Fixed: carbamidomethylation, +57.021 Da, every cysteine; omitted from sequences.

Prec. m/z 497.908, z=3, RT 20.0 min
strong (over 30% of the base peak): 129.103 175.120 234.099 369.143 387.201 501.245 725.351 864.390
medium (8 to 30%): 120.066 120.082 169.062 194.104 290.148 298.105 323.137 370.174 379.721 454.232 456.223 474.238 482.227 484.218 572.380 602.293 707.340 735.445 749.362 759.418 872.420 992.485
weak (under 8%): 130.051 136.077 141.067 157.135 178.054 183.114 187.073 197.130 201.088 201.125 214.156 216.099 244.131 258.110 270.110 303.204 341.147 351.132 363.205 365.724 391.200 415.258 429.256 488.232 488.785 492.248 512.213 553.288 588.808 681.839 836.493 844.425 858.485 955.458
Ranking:
- EGEAIKDFTNPDR (secure)
Chemical formula: C63H98N18O24; Calculated monoisotopic mass: 1490.7001 Da; Explained intensity: 63%; Backbone bonds with an ion: 12 of 12; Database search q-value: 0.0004; From protein: UDP-glucose 6-dehydrogenase (tuaD, Q1Q302); Protein's organism: Kuenenia stuttgartiensis
Fragment matches: 120.082: imm F, 169.062: b2-H2O, 175.120: y1, 187.073: b2, 194.104: y3++, 201.088: internal EA, 216.099: internal TN, 244.131: internal KD, 258.110: internal GEA, 290.148: y2, 298.105: b3-H2O, 369.143: b4-H2O, 370.174: y3-NH3, 387.201: y3, 391.200: internal KDF, 482.227: b5-H2O, 484.218: y4-NH3, 488.232: y8-NH3++, 492.248: internal KDFT, 501.245: y4, 553.288: y9++, 588.808: y10++, 602.293: y5, 681.839: y12++, 725.351: b7-H2O, 749.362: y6, 864.390: y7, 872.420: b8-H2O, 992.485: y8

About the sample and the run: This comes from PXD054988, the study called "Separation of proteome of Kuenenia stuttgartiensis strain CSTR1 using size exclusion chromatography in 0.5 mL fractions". Taxon: Candidatus Kuenenia stuttgartensis. Cell extract of the anammox bacterium Kuenenia stuttgartiensis strain CSTR1 was separated by size exclusion chromatography into 0.5 mL fractions. Each fraction and the crude extract were analysed by shotgun proteomics to map protein elution profiles. The sample: run type: fraction series; strain: CSTR1; material: cell extract; extract: size exclusion fraction F4 (0.5 mL); fraction: F4. Digestion protease: trypsin. Instrument: Orbitrap Fusion (fragmentation by HCD).